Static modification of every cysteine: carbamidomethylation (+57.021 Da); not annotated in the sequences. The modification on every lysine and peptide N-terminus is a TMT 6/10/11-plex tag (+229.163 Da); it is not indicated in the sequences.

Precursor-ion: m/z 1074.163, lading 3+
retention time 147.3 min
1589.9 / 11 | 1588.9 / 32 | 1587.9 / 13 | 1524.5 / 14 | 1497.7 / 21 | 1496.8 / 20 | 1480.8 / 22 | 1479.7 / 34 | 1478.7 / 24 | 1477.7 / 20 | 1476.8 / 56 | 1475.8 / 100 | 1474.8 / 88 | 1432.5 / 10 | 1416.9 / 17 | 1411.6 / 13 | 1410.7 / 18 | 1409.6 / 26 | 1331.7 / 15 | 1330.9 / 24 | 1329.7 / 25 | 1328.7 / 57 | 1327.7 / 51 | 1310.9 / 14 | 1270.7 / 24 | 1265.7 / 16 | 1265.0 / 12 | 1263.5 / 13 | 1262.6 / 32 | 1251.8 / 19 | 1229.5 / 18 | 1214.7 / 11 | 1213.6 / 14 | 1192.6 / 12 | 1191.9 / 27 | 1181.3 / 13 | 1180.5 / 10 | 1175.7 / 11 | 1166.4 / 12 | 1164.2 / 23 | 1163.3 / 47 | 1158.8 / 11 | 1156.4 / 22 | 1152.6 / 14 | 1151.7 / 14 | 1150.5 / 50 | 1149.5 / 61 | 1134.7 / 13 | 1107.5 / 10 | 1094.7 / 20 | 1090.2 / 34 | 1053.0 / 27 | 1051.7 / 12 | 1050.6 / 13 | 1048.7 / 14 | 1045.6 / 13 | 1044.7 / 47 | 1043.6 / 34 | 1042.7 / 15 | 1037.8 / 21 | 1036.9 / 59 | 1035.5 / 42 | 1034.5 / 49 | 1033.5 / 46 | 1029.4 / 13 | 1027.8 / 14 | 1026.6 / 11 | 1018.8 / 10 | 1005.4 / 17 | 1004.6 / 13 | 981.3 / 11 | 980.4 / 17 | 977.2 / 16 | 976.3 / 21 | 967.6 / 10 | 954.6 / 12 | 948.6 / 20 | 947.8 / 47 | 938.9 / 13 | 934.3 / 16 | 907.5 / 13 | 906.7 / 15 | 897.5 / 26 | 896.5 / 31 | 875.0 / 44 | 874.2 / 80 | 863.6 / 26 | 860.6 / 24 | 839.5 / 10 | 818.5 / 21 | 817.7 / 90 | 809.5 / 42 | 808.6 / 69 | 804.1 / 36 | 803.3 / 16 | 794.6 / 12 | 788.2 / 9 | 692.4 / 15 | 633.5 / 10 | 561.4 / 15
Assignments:
561.4  y5
692.4  y6 +M
839.5  y7 +F
896.5  y8 +G
1043.6  y9 +F
1213.6  y11 +GL
1270.7  y12 +G
1327.7  y13 +G
1474.8  y14 +F
1587.9  y15 +I
794.6  y15^2
906.7  y17^2 +SH
1036.9  y19^2 +IF
1034.5  b10
1149.5  b11 +D
1262.6  b12 +I
1409.6  b13 +F
1496.8  b14 +S
817.7  b15^2 +H
874.2  b16^2 +I
947.8  b17^2 +F
1004.6  b19^2 +GG
1163.3  b22^2 +GLF
1191.9  b23^2 +G
1478.7  b14-18
1150.5  b11 M+1
1214.7  y11 M+1
1263.5  b12 M+1
1410.7  b13 M+1
1475.8  y14 M+1
1497.7  b14 M+1
First choice: EGSGGGGGMDDIFSHIFGGGLFGFMGNQSR (prob. 99%)
Modifications: only the fixed ones
Elemental formula: C137[13C]4H207N38[15N]O44S2
Share of listed intensity explained: 44%
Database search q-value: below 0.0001
Taxon: Homo sapiens
Stretches of unproven order: E1-D10, G20-L21, G26-R30

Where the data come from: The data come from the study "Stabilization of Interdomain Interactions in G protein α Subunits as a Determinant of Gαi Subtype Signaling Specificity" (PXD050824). Derived from Homo sapiens. The protease here was trypsin. The instrument was Orbitrap Fusion, and the fragmentation method was CID. Fragment m/z values are accurate only to about 0.5.